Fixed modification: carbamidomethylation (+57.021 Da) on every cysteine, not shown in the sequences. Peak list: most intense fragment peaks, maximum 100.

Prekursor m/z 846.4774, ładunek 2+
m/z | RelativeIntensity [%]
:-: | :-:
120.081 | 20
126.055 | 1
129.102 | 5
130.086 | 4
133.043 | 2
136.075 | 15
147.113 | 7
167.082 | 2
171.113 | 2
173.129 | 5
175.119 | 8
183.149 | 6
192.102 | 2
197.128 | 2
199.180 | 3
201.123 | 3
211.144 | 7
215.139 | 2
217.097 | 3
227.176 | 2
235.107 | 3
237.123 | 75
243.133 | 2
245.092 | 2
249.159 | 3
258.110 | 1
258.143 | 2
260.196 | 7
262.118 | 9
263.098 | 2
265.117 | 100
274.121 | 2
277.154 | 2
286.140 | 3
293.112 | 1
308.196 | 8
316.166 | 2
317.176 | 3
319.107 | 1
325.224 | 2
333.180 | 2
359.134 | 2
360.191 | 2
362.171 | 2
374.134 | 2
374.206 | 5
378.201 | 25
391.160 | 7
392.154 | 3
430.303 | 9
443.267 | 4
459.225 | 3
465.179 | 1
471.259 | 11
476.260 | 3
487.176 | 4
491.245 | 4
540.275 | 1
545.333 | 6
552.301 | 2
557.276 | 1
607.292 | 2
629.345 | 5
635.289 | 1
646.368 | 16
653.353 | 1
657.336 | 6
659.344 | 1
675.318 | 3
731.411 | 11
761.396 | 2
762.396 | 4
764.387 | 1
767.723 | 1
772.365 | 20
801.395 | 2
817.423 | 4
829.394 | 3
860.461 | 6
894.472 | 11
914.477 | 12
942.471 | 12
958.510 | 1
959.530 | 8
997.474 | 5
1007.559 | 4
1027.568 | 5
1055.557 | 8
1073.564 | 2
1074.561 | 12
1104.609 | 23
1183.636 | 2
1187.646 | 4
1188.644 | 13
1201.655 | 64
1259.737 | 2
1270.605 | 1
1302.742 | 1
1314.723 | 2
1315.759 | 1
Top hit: TYILPPLYWDGLLK
Est. probability: 99%
Calculated monoisotopic mass: 1690.9334 Da
Precursor error: +4.0 ppm
Bonds covered: 11 of 13
From protein: Sulfide:quinone oxidoreductase, mitochondrial (A0A3Q0KGN3)
Species: Schistosoma mansoni
Neutral mass: 1690.940 Da
Peak annotations:
147.113 → y_1 +K
260.196 → y_2 +L
430.303 → y_4 +GL
545.333 → y_5 +D
731.411 → y_6 +W
894.472 → y_7 +Y
1007.559 → y_8 +L
1104.609 → y_9 +P
1201.655 → y_10 +P
265.117 → b_2 +TY
378.201 → b_3 +I
129.102 → y_1-H2O
130.086 → y_1-NH3
1183.636 → y_10-H2O
360.191 → b_3-H2O
237.123 → a_2
171.113 → int GL
183.149 → int LP-CO
199.180 → int IL-CO
211.144 → int LP
227.176 → int IL
249.159 → int YI-CO
277.154 → int YI
286.140 → int DGL
308.196 → int LPP
359.134 → int WDG
374.206 → int PLY
465.179 → int YWD
471.259 → int PPLY
657.336 → int PPLYW
675.318 → int PLYWD
772.365 → int PPLYWD
136.075 → imm Y
Apparently also in the isolation window: FNEILDVVDGIMVAR, 2+, precursor 845.94. Ions: y_1 175.119, b_2 262.118, b_3 391.160, y_6 646.368, y_7 761.396, y_8 860.461, y_9 959.530, y_10 1074.561, y_11 1187.646

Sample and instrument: Species: Schistosoma mansoni. The digestion used trypsin.